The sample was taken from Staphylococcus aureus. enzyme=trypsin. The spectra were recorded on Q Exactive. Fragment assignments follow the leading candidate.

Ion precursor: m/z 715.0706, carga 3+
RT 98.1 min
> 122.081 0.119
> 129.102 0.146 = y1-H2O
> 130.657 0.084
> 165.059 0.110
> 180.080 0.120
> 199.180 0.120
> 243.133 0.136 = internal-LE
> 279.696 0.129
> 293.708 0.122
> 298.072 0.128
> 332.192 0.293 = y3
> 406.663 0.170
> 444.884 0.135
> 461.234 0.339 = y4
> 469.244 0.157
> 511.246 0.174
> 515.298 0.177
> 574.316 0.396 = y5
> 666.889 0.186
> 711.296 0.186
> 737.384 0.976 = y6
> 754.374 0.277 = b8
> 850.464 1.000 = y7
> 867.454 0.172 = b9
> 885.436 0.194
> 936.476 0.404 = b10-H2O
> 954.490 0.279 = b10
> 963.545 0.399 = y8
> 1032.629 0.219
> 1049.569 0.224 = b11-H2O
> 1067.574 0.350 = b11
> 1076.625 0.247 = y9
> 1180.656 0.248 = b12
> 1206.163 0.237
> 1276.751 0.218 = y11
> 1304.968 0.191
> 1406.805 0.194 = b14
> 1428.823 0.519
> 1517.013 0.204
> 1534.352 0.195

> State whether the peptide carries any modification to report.
No, there is none to report.

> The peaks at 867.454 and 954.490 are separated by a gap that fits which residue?
A residue mass of 87.032, that of serine (S), matches the observed gap of 87.036.

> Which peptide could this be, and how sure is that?
ISGVNPADISILLIYLEQGK
Probability: 99%
Not ruled out: none found

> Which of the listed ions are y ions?
y3, y4, y5, y6, y7, y8, y9 and y11.